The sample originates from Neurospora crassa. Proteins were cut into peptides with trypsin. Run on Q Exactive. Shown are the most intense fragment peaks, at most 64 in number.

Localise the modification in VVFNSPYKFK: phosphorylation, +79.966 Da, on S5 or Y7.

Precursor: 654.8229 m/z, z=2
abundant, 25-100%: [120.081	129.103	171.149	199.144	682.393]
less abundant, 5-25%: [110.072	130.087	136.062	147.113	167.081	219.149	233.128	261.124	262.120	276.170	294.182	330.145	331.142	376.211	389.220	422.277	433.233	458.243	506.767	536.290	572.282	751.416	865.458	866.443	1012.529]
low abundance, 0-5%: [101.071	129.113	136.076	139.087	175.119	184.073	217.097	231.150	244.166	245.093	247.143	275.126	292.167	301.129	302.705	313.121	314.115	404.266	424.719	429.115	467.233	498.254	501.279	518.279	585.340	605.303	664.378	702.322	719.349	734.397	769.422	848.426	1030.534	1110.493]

The location is S5: VVFNS(ph)PYKFK. The modification must be on S5, not on Y7, to fit y4 at 585.340 and y5 at 682.393.

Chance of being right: 99%
Peak identities: 171.149: a2; 120.081: Imm-F; 129.103: y1-H2O; 199.144: b2; 682.393: y5; 294.182: y2; 147.113: y1; 865.458: y7-H3PO4; 1012.529: y8-H3PO4; 389.220: int(PYK); 751.416: y6-H3PO4; 130.087: y1-NH3; 422.277: y3; 262.120: int(FN); 219.149: int(VF-CO); 376.211: y6-H3PO4 2+; 261.124: int(PY); 276.170: y2-H2O; 536.290: int(PYKF); 506.767: y8-H3PO4 2+; 433.233: y7-H3PO4 2+; 233.128: int(PY-CO); 292.167: int(YK); 247.143: int(VF); 1110.493: y8; 429.115: int(FNS(ph)); 136.076: Imm-Y; 404.266: y3-H2O; 585.340: y4